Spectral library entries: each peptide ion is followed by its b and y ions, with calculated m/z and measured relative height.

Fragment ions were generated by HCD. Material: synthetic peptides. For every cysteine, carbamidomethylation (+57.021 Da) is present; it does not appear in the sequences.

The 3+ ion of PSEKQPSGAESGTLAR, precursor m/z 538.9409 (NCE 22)
185.09;14 "b2"
246.16;13 "y2"
367.20;11 "y7++"
377.69;30 "b7++"
441.72;46 "b9++"
442.23;26 "b4"
506.24;100 "b10++"
523.27;46 "y11++"
549.76;71 "b11++"
570.29;23 "b5"
604.34;72 "y6"
651.34;18 "y13++"
715.87;48 "y14++"
733.38;31 "y7"
759.38;71 "y15++"
861.44;15 "y9"

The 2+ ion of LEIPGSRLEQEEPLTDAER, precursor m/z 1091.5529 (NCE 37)
175.12;61 "y1"
243.13;59 "b2"
304.16;5 "y2"
356.22;1 "b3"
375.20;100 "y3"
490.23;9 "y4"
591.27;6 "y5"
704.36;2 "y6"
753.43;9 "b7"
793.39;3 "y13++"
801.41;54 "y7"
836.91;2 "y14++"
865.42;2 "y15++"
913.95;15 "y16++"
930.45;16 "y8"
970.49;49 "y17++"
995.55;13 "b9"
1035.01;2 "y18++"
1059.50;7 "y9"
1187.55;13 "y10"
1252.65;8 "b11"
1316.60;8 "y11"
1381.70;25 "b12"
1429.68;9 "y12"
1591.83;2 "b14"
1807.91;17 "b16"

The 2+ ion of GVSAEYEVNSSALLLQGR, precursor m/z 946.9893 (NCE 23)
157.10;2 "b2"
175.12;5 "y1"
232.14;51 "y2"
244.13;4 "b3"
315.17;7 "b4"
360.20;76 "y3"
444.21;30 "b5"
473.28;84 "y4"
586.37;54 "y5"
607.27;26 "b6"
699.45;32 "y6"
725.39;4 "y13++"
736.31;36 "b7"
770.49;28 "y7"
789.91;3 "y14++"
825.43;7 "y15++"
835.38;45 "b8"
857.52;36 "y8"
868.94;15 "y16++"
944.55;44 "y9"
949.43;18 "b9"
1036.46;16 "b10"
1058.60;100 "y10"
1123.49;7 "b11"
1157.66;57 "y11"
1194.53;7 "b12"
1286.71;42 "y12"
1307.61;16 "b13"
1420.70;20 "b14"
1449.77;30 "y13"
1533.78;12 "b15"
1578.81;7 "y14"
1661.84;6 "b16"

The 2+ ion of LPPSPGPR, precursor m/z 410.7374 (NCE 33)
175.12;15 "y1"
211.14;12 "b2"
213.63;1 "y4++"
272.17;6 "y2"
305.67;12 "y6++"
354.20;72 "y7++"
426.25;12 "y4"
513.28;7 "y5"
610.33;100 "y6"
707.38;6 "y7"

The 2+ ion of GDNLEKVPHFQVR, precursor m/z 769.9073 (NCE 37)
173.06;5 "b2"
175.12;19 "y1"
287.10;22 "b3"
392.22;7 "y6++"
400.18;6 "b4"
427.22;5 "b8++"
549.31;6 "y4"
756.39;7 "b7"
783.43;100 "y6"
882.49;26 "y7"
1010.59;17 "y8"
1139.63;19 "y9"

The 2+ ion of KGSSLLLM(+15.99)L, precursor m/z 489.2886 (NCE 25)
132.10;33 "y1"
186.12;1 "b2"
273.16;1 "b3"
279.14;77 "y2"
293.68;2 "b6++"
350.22;34 "b7++"
360.19;1 "b4"
392.22;23 "y3"
423.74;100 "b8++"
473.27;11 "b5"
505.31;4 "y4"
586.36;38 "b6"
618.39;1 "y5"
699.44;86 "b7"
705.42;1 "y6"
792.45;1 "y7"
846.48;32 "b8"

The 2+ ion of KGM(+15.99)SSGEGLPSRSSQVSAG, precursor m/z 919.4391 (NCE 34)
147.08;3 "y2"
186.12;7 "b2"
234.11;5 "y3"
333.16;7 "b3"
420.19;4 "b4"
507.22;3 "b5"
602.29;3 "b12++"
693.29;5 "b7"
750.31;3 "b8"
753.35;20 "b15++"
753.36;20 "y16++"
791.40;5 "y8"
802.89;10 "b16++"
846.40;10 "b17++"
863.39;16 "b9"
878.43;27 "y9"
881.92;6 "b18++"
975.49;100 "y10"
1088.57;9 "y11"
1145.59;37 "y12"
1274.63;6 "y13"
1331.66;18 "y14"
1418.69;9 "y15"
1505.70;5 "b15"
1505.72;5 "y16"

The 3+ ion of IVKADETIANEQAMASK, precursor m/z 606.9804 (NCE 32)
147.11;30 "y1"
213.16;16 "b2"
234.14;54 "y2"
305.18;40 "y3"
379.21;5 "b7++"
412.29;4 "b4"
435.75;5 "b8++"
436.22;35 "y4"
439.71;5 "y8++"
471.27;3 "b9++"
475.22;3 "y9++"
507.26;63 "y5"
527.32;5 "b5"
635.32;48 "y6"
656.36;16 "b6"
692.36;10 "b13++"
757.41;100 "b7"
764.36;41 "y7"
803.89;4 "y15++"
870.49;30 "b8"
878.40;85 "y8"
941.53;11 "b9"
949.44;78 "y9"
1055.57;3 "b10"
1062.52;4 "y10"